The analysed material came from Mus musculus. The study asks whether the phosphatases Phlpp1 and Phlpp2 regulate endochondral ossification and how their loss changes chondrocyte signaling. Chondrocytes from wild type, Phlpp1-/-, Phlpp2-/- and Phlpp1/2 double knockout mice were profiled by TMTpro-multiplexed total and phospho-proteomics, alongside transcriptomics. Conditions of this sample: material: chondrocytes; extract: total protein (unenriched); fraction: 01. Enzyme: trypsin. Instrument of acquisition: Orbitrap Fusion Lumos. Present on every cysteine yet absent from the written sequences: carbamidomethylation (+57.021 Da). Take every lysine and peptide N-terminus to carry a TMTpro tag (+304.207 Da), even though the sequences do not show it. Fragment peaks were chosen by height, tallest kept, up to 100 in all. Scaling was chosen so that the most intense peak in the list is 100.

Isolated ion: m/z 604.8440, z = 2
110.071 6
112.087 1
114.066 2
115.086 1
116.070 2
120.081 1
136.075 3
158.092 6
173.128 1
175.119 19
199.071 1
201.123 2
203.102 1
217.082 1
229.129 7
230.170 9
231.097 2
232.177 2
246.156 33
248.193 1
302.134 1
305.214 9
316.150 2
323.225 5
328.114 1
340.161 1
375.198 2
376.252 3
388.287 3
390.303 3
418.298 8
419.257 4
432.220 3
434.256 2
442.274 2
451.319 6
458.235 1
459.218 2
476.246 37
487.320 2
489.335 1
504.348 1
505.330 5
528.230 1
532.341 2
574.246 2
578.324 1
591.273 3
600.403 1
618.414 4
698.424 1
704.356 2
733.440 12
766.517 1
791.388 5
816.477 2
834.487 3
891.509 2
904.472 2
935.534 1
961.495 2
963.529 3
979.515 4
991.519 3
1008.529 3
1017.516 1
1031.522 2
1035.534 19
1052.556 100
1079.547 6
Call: LSLDTEAR - confident, 99%
Modified residues: only the fixed ones
Chemical formula: C45[13C]7H90N12[15N]2O18
Calculated mass: 1207.6733 Da
Precursor error: +0.1 ppm
Explained intensity: 47%
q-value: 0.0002
Taxon: Mus musculus
Assignments: 476.246 -> y4, 246.156 -> y2, 175.119 -> y1, 733.440 -> b4, 305.214 -> tag ion, 418.298 -> b1, 229.129 -> y2-NH3, 158.092 -> y1-NH3, 505.330 -> b2, 791.388 -> y7, 618.414 -> b3, 390.303 -> a1, 963.529 -> b6, 834.487 -> b5, 591.273 -> y5, 816.477 -> b5-H2O, 231.097 -> int. TE, 375.198 -> y3, 574.246 -> y5-NH3, 316.150 -> int. SLD, 201.123 -> int. SL, 487.320 -> b2-H2O, 459.218 -> y4-NH3, 704.356 -> y6, 458.235 -> y4-H2O, 935.534 -> a6, 173.128 -> int. SL-CO, 112.087 -> imm(R-NH3), 199.071 -> int. DT-H2O, 203.102 -> int. TE-CO, 302.134 -> int. TEA, 600.403 -> b3-H2O, 217.082 -> int. DT